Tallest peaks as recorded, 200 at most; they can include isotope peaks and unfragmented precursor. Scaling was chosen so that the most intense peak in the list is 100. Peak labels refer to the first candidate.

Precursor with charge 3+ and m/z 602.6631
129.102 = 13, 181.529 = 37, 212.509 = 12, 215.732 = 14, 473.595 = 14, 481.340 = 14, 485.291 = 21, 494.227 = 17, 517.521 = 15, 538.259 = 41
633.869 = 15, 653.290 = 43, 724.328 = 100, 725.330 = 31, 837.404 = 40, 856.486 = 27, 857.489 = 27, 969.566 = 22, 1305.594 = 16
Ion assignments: y4 (538.259), y5 +D (653.290), y6 +A (724.328), y7 +L (837.404), b7 (856.486), b8 +L (969.566), b8++ (485.291), y6 M+1 (725.330), b7 M+1 (857.489)
Proposed peptide: KRTIVEELLADSEFR
Posterior probability: 90%
Formula: C79H132N22O26; Calculated monoisotopic mass: 1804.9683 Da; Mass error: -0.5 ppm; Share of listed intensity explained: 68%; Cleavages seen: 5 of 14; Source protein: Deoxynucleotidyltransferase terminal-interacting protein 2 (DNTTIP2, Q5QJE6); Neutral mass: 1804.967 Da; Order not shown by the fragments: K1-E7, S12-R15

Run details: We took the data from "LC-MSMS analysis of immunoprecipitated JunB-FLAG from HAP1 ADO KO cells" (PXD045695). Taxonomy: Homo sapiens. Sample details: strain: HAP1; material: cells; genotype: ADO knockout, transfected with JUNB-FLAG plasmid; health: chronic myelogenous leukemia derived cell line; treatment: non-targeting control siRNA; dose: 25 nM siRNA; medium: IMDM; extract: JUNB-FLAG immunoprecipitation (Flag-Trap), Arg-C digest. The peptide ions were fragmented by HCD; the mass spectrometer was Orbitrap Eclipse.